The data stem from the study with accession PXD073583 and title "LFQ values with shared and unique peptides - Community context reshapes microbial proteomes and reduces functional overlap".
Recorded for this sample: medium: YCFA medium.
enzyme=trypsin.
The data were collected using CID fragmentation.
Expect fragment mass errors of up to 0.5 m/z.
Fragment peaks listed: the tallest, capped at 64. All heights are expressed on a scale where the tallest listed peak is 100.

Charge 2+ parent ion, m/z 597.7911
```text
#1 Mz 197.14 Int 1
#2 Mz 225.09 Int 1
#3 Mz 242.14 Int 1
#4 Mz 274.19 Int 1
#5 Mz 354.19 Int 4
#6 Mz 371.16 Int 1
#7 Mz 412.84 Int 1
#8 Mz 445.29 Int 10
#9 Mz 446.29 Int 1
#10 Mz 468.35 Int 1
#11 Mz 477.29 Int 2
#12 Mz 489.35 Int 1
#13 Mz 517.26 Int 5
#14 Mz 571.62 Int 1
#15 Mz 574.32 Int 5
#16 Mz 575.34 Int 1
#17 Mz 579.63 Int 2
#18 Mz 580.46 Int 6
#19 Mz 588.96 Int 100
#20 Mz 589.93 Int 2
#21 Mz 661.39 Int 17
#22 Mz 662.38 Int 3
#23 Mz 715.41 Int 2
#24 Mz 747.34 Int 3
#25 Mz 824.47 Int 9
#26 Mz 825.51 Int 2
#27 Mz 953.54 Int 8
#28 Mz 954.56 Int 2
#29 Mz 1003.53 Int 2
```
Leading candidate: QIEYSEGNVR (confident)
Formula: C50H79N15O19
Precursor mass error: -0.0 ppm
Share of listed intensity explained: 88%
Bonds covered: 6 of 9
Taxon: Butyrivibrio fibrisolvens
Observed mass: 1193.568 Da
Order taken from the database: Q1-I2, G7-N8, V9-R10
What each peak is: y2 274.19, b3-NH3 354.19, y4 445.29, y4 isotope 446.29, y8++ 477.29, b4-NH3 517.26, y5 574.32, y5 isotope 575.34, precursor-H2O++ 588.96, y6 661.39, y6 isotope 662.38, y7 824.47, y7 isotope 825.51, y8 953.54, y8 isotope 954.56, b9-NH3 1003.53